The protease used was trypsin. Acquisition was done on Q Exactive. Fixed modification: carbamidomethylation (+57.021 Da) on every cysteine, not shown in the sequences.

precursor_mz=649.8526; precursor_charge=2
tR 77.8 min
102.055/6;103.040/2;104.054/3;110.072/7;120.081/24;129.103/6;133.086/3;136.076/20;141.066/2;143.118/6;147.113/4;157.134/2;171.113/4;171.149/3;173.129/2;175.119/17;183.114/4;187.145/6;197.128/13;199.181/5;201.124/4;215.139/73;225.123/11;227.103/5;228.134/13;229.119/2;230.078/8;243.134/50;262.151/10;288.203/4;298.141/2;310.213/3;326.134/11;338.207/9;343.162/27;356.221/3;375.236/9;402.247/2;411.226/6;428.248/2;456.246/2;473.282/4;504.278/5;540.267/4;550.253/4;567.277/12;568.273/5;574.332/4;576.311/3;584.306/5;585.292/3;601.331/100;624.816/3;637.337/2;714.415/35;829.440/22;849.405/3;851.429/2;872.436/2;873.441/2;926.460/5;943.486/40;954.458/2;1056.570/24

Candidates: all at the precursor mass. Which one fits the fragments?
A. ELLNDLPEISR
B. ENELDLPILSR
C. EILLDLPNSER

ELLNDLPEISR, option A.

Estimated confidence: 0.99
Fragment assignments: 102.055 [a1] | 173.129 [int IS-CO] | 175.119 [y1] | 183.114 [int IS-H2O] | 201.124 [int IS] | 215.139 [a2] | 225.123 [b2-H2O] | 227.103 [int PE] | 228.134 [int LN] | 229.119 [int DL] | 230.078 [int ND] | 243.134 [b2] | 262.151 [y2] | 338.207 [b3-H2O] | 343.162 [int LND] | 356.221 [b3] | 375.236 [y3] | 456.246 [int LLND] | 504.278 [y4] | 567.277 [b5-H2O] | 584.306 [y5-NH3] | 585.292 [b5] | 601.331 [y5] | 714.415 [y6] | 829.440 [y7] | 926.460 [y8-NH3] | 943.486 [y8] | 1056.570 [y9]